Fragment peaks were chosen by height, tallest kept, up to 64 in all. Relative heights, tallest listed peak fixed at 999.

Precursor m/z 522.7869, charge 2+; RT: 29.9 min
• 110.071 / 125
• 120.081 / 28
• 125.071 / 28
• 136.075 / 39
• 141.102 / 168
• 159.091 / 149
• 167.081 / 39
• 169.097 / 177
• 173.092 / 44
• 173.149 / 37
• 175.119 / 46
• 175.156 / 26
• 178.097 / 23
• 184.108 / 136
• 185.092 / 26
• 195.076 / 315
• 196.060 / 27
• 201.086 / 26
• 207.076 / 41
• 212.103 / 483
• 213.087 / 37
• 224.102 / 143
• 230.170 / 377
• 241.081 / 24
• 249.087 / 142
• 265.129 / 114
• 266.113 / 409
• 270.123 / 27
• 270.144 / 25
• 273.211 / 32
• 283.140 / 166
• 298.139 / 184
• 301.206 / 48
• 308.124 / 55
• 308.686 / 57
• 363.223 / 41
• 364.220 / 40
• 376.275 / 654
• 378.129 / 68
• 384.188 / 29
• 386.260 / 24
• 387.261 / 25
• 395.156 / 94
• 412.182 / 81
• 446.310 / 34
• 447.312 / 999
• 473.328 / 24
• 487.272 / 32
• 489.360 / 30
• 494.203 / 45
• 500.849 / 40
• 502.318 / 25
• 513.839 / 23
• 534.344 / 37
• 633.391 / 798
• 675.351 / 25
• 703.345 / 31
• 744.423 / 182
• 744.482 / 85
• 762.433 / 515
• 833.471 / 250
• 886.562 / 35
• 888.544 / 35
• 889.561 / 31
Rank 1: NPAEWAK(+229.16)
Conf.: very high, 98%
Could also be: none close
Chemical formula: C45[13C]4H74N11[15N]O13 | Theoretical neutral mass: 1043.5603 Da | Precursor error: -1.0 ppm | Share of listed intensity explained: 78% | Bond coverage: 5 of 6 | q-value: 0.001 | Neutral mass: 1043.559 Da | Order not shown by the fragments: N1-P2
Fragment annotation: y1 at 376.28 | y2 at 447.31 | y3 at 633.39 | y4 at 762.43 | y5 at 833.47 | b2 at 212.10 | b3 at 283.14 | b4 at 412.18 | y4-H2O at 744.42 | b2-NH3 at 195.08 | b3-H2O at 265.13 | b3-NH3 at 266.11 | b4-NH3 at 395.16 | a2 at 184.11 | a4 at 384.19 | int PA-CO at 141.10 | int PA at 169.10 | int AE-CO at 173.09 | int AE at 201.09 | int PAE at 298.14 | imm W at 159.09 | intact tag at 230.17

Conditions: The sample was prepared from Mus musculus. The sample: strain: C57BL/6N; sex: male and female mixed in TMT set. The digestion used trypsin. Instrument = Orbitrap Exploris 240; fragmentation = HCD.